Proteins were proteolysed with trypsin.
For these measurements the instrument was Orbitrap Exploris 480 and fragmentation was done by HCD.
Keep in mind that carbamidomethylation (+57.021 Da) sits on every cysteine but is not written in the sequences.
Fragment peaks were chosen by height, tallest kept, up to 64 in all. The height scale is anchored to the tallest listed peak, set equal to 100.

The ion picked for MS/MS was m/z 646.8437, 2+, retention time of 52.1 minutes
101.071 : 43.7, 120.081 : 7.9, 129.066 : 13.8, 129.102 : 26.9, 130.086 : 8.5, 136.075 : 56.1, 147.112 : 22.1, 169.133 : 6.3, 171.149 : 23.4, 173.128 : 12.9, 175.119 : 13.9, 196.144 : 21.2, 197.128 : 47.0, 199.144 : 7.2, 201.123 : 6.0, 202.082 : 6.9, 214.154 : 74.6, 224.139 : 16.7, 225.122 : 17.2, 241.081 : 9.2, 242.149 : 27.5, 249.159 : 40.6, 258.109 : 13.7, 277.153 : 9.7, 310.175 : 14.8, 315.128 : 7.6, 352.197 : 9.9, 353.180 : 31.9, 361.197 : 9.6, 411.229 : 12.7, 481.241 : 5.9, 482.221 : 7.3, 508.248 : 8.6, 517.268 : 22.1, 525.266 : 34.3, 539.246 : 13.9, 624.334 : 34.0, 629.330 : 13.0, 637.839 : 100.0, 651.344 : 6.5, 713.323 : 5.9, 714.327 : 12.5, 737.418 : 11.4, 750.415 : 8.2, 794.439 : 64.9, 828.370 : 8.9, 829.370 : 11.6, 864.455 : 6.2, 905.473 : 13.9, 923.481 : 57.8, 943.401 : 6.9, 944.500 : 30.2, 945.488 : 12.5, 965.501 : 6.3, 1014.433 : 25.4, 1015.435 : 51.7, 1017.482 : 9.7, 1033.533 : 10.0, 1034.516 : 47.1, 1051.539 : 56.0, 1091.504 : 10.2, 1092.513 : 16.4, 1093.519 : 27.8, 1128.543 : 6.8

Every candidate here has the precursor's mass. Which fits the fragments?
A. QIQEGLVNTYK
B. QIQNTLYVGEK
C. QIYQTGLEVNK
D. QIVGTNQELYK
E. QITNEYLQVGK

QIQEGLVNTYK, labeled A. Tally of matched b and y ions: 9 for A, 4 for B, 3 for C, 4 for D and 3 for E.

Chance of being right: 99%
Peaks accounted for: 101.071 -> a1, 129.102 -> y1-H2O, 130.086 -> y1-NH3, 136.075 -> immonium Y, 147.112 -> y1, 214.154 -> a2, 224.139 -> b2-H2O, 225.122 -> b2-NH3, 242.149 -> b2, 258.109 -> int QE, 310.175 -> y2, 315.128 -> int QEG, 352.197 -> b3-H2O, 353.180 -> b3-NH3, 481.241 -> b4-H2O, 482.221 -> b4-NH3, 517.268 -> y9-H2O++, 525.266 -> y4, 539.246 -> b5-NH3, 624.334 -> y5, 637.839 -> precursor-H2O++, 651.344 -> b6-H2O, 737.418 -> y6, 750.415 -> b7-H2O, 794.439 -> y7, 864.455 -> b8-H2O, 905.473 -> y8-H2O, 923.481 -> y8, 965.501 -> b9-H2O, 1033.533 -> y9-H2O, 1034.516 -> y9-NH3, 1051.539 -> y9